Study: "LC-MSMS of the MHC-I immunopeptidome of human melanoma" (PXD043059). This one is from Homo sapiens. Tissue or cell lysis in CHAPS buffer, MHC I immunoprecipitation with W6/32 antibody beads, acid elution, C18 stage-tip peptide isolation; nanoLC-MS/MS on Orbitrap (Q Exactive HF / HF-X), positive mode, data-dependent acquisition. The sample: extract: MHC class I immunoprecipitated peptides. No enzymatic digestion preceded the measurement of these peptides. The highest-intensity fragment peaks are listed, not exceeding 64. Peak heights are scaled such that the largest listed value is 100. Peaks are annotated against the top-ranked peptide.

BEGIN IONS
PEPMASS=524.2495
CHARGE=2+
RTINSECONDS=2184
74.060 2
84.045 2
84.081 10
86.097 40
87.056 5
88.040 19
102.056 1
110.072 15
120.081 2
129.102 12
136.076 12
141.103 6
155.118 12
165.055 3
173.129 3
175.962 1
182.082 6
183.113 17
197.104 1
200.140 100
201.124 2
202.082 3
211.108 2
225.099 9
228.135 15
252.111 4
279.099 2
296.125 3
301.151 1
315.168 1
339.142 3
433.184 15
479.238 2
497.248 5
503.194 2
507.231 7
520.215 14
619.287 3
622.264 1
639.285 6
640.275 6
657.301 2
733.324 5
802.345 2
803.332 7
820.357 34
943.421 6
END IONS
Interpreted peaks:
ion	m/z
y1 +Y	182.08
y2 +N	296.13
y3 +H	433.18
y4 +S	520.22
y5 +V	619.29
y6 +N	733.32
y7 +S	820.36
b2 +NI	228.14
b3 +S	315.17
y2-NH3	279.10
y4-NH3	503.19
y7-H2O	802.35
y7-NH3	803.33
b2-NH3	211.11
a1	87.06
a2	200.14
int IS-CO	173.13
int IS-H2O	183.11
int SH-CO	197.10
int IS	201.12
int SN	202.08
int SH	225.10
int HN	252.11
int SNV	301.15
int SHN	339.14
immonium L/I	86.10
immonium H	110.07
immonium Y	136.08
Shortlist:
1) NISNVSHNY, 0.99
Molecular formula: C44H66N14O16
Theoretical neutral mass: 1046.4781 Da
Error: +6.0 ppm
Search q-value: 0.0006
Protein match: Ligand of Numb protein X 2 (LNX2, Q8N448)
Order not fixed by the main ion series: N1-I2